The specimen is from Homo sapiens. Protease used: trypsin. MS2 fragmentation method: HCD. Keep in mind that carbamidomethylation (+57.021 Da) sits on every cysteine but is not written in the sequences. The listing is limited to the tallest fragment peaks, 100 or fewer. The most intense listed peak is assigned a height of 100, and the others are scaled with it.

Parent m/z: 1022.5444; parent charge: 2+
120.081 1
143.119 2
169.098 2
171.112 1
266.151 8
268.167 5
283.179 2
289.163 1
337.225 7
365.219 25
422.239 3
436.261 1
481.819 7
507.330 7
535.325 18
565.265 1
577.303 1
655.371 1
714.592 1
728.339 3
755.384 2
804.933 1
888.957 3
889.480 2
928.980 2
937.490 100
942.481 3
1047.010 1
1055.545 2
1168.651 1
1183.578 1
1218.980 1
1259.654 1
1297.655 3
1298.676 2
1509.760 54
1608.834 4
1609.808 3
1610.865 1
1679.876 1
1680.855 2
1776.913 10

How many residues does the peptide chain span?
Its length is 18 residues.

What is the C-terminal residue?
Arginine, symbol R.

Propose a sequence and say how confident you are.
GLPPAVPDELLTLYFENR [0.99]

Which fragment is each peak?
289.163 (y2+) | 565.265 (y4+) | 728.339 (y5+) | 942.481 (y7+) | 1055.545 (y8+) | 1168.651 (y9+) | 1297.655 (y10+) | 1509.760 (y12+) | 755.384 (y12++) | 1608.834 (y13+) | 1679.876 (y14+) | 1776.913 (y15+) | 888.957 (y15++) | 937.490 (y16++) | 171.112 (b2+) | 268.167 (b3+) | 365.219 (b4+) | 436.261 (b5+) | 535.325 (b6+) | 928.980 (y16-NH3++) | 143.119 (a2+) | 337.225 (a4+) | 507.330 (a6+) | 169.098 (int. PA) | 266.151 (int. PPA) | 577.303 (int. PPAVPD) | 120.081 (Imm-F)

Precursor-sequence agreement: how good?
Calculated m/z 1022.5411 implies an error of +3.2 ppm.

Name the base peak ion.
The peak at m/z 937.490 comes from y16++, that is, the last 16 residues (PPAVPDELLTLYFENR), charge 2+.

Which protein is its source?
Protein mono-ADP-ribosyltransferase PARP10 (PARP10, Q53GL7), residues 17 to 34.